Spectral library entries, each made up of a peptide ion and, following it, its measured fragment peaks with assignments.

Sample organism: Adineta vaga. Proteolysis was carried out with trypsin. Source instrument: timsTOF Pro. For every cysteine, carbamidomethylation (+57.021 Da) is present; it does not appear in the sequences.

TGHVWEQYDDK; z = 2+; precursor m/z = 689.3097
1. [246.118,28]
2. [262.139,282] y2
3. [278.126,39] b3-H2O
4. [286.148,32]
5. [292.126,32]
6. [296.136,640] b3
7. [316.129,34] internal-WE
8. [324.127,25]
9. [341.147,38]
10. [367.212,111] a4
11. [377.169,278] y3
12. [378.167,32]
13. [395.204,415] b4
14. [423.211,32]
15. [434.166,50]
16. [444.191,97] internal-WEQ
17. [455.159,35]
18. [470.169,27]
19. [479.224,30]
20. [496.259,29]
21. [501.168,37]
22. [514.736,42]
23. [522.182,38] internal-QYDD
24. [522.217,28] y4-H2O
25. [536.201,27] internal-EQYD
26. [540.232,276] y4
27. [551.694,34]
28. [552.258,48] internal-HVWE
29. [553.244,29]
30. [553.288,122] a5
31. [563.276,31] b5-H2O
32. [581.281,196] b5
33. [598.254,27]
34. [601.267,47] y9-H2O^2
35. [610.273,635] y9^2
36. [610.305,43]
37. [610.775,745] y9^2 13C
38. [615.763,39]
39. [621.263,87]
40. [633.255,63]
41. [634.286,41]
42. [638.763,26]
43. [638.785,132] y10^2
44. [650.279,81] y5-H2O
45. [651.266,120] y5-NH3
46. [652.297,31]
47. [662.783,38]
48. [665.783,27]
49. [667.795,33]
50. [668.288,303] y5
51. [668.349,33]
52. [670.285,30]
53. [671.785,32]
54. [672.798,39]
55. [680.303,382] p-H2O^2
56. [681.298,78]
57. [682.275,41]
58. [682.326,73]
59. [691.338,134]
60. [696.361,26]
61. [705.250,40]
62. [710.325,340] b6
63. [722.277,74]
64. [727.355,56]
65. [734.362,56]
66. [749.403,31]
67. [779.328,88] y6-H2O
68. [780.317,36]
69. [791.398,29]
70. [797.333,404] y6
71. [807.322,33]
72. [817.364,50]
73. [821.342,53]
74. [837.308,55]
75. [838.383,215] b7
76. [840.378,39]
77. [840.402,29]
78. [903.397,26]
79. [923.428,26]
80. [936.374,28]
81. [958.400,36]
82. [958.419,48]
83. [965.397,57] y7-H2O
84. [983.372,64]
85. [983.411,999] y7
86. [983.446,32] b8-H2O
87. [984.458,33]
88. [998.476,63]
89. [1001.453,75] b8
90. [1002.455,94]
91. [1003.443,30]
92. [1033.423,35]
93. [1064.499,26]
94. [1082.478,377] y8
95. [1085.479,43]
96. [1099.462,26] b9-NH3
97. [1116.469,67] b9
98. [1116.497,33]
99. [1117.482,116]
100. [1232.498,66]
Est. probability: 0.99

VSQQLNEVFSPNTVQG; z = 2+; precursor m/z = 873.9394
1. [295.140,210] internal-PNT-H2O
2. [297.154,59] b3-H2O
3. [313.152,87] internal-PNT
4. [344.159,84] internal-SQQ
5. [357.180,63] internal-LNE
6. [382.173,195]
7. [394.214,103]
8. [400.185,243] internal-SPNT
9. [404.210,58] y4
10. [412.220,143] internal-PNTV
11. [443.226,211] b4
12. [453.248,65]
13. [455.227,80]
14. [457.241,128] internal-SQQL
15. [481.240,116]
16. [485.236,102] internal-QLNE
17. [499.252,111]
18. [512.289,63]
19. [518.258,66] y5
20. [528.314,78] a5
21. [529.241,93]
22. [539.286,147] b5-NH3
23. [540.281,220] internal-PNTVQ
24. [548.256,69]
25. [556.311,417] b5
26. [571.283,93]
27. [577.260,60]
28. [588.245,75]
29. [596.270,89]
30. [597.301,80] y6-H2O
31. [598.284,61] y6-NH3
32. [610.289,108]
33. [615.310,904] y6
34. [618.333,91]
35. [627.312,147]
36. [629.307,121]
37. [646.318,222]
38. [653.334,140] b6-NH3
39. [654.322,104]
40. [670.348,275] b6
41. [671.324,74]
42. [673.327,120]
43. [682.319,126]
44. [685.301,133]
45. [685.328,117]
46. [686.315,145]
47. [700.327,98]
48. [702.343,999] y7
49. [713.852,119]
50. [714.355,183]
51. [719.349,60]
52. [722.861,231]
53. [727.370,60]
54. [728.381,60]
55. [745.390,74]
56. [754.885,67]
57. [755.378,85]
58. [763.388,186]
59. [764.354,74]
60. [765.351,90]
61. [770.408,58]
62. [771.404,102] a7
63. [774.379,166]
64. [775.381,168]
65. [781.388,170] b7-H2O
66. [782.370,151] b7-NH3
67. [799.394,727] b7
68. [818.413,79]
69. [832.391,119] y8-NH3
70. [849.416,465] y8
71. [856.424,81]
72. [864.424,106]
73. [865.416,65] p-NH3^2
74. [865.942,59]
75. [866.450,244]
76. [867.403,85]
77. [870.467,63] a8
78. [871.399,103]
79. [875.886,61]
80. [875.960,157]
81. [880.448,69] b8-H2O
82. [881.440,174] b8-NH3
83. [885.413,56]
84. [898.466,654] b8
85. [930.462,64] y9-H2O
86. [946.466,105]
87. [948.475,215] y9
88. [953.480,224]
89. [1002.500,74]
90. [1018.535,70]
91. [1027.529,76] b9-H2O
92. [1028.516,148] b9-NH3
93. [1045.532,328] b9
94. [1066.573,81]
95. [1076.564,124]
96. [1114.558,164] b10-H2O
97. [1115.542,167] b10-NH3
98. [1116.543,178] b10-NH3 13C
99. [1132.568,323] b10
100. [1163.620,173]
Est. probability: 0.99

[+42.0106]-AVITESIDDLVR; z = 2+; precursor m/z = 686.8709
1. [203.104,16]
2. [213.123,62] b2
3. [274.186,23] y2
4. [284.159,16]
5. [296.198,70]
6. [298.213,22] a3
7. [299.678,20]
8. [312.154,22]
9. [318.128,23] internal-TES
10. [326.209,201] b3
11. [344.147,27] internal-IDD
12. [344.185,26]
13. [353.241,14]
14. [358.207,14]
15. [381.180,17]
16. [387.274,169] y3
17. [391.229,20]
18. [398.171,16]
19. [403.222,16]
20. [409.246,204] b4-H2O
21. [413.197,16]
22. [413.216,23]
23. [425.245,16]
24. [427.260,80] b4
25. [428.261,83]
26. [429.257,20]
27. [431.179,18] internal-SIDD
28. [443.256,21]
29. [473.745,13] y8^2
30. [478.187,15]
31. [484.289,20] y4-H2O
32. [485.233,20]
33. [502.275,19]
34. [502.299,223] y4
35. [503.325,19]
36. [507.263,16]
37. [512.275,20]
38. [515.267,45] y9-H2O^2
39. [524.281,22]
40. [524.775,25]
41. [528.238,14]
42. [538.290,87] b5-H2O
43. [542.215,15]
44. [556.296,16] b5
45. [556.319,16]
46. [562.802,14]
47. [562.820,14]
48. [571.805,18] y10-H2O^2
49. [572.307,45] y10-NH3^2
50. [579.325,16]
51. [581.822,17]
52. [600.263,16]
53. [615.412,14]
54. [617.284,16]
55. [617.325,308] y5
56. [617.345,36]
57. [621.343,15] y11-H2O^2
58. [621.842,27] y11-NH3^2
59. [625.313,17] b6-H2O
60. [625.329,22]
61. [628.309,35]
62. [643.251,43]
63. [644.241,18]
64. [677.872,30] p-H2O^2
65. [678.366,48] p-NH3^2
66. [688.890,19]
67. [697.355,16]
68. [730.411,292] y6
69. [732.401,14]
70. [738.404,43] b7-H2O
71. [756.354,26]
72. [772.380,19]
73. [786.491,24]
74. [800.404,27] y7-NH3
75. [817.442,782] y7
76. [818.394,20]
77. [818.684,15]
78. [875.554,14]
79. [928.468,91] y8-H2O
80. [929.846,14]
81. [930.470,15]
82. [946.483,510] y8
83. [946.518,26]
84. [975.514,24]
85. [987.481,15]
86. [1003.496,22]
87. [1003.518,21]
88. [1004.504,31]
89. [1011.497,29]
90. [1029.526,44] y9-H2O
91. [1030.506,23] y9-NH3
92. [1031.522,14]
93. [1032.509,27]
94. [1047.528,999] y9
95. [1048.468,23]
96. [1057.516,19]
97. [1159.703,33]
98. [1160.618,178] y10
99. [1162.596,17]
100. [1243.665,18]
Est. probability: 0.99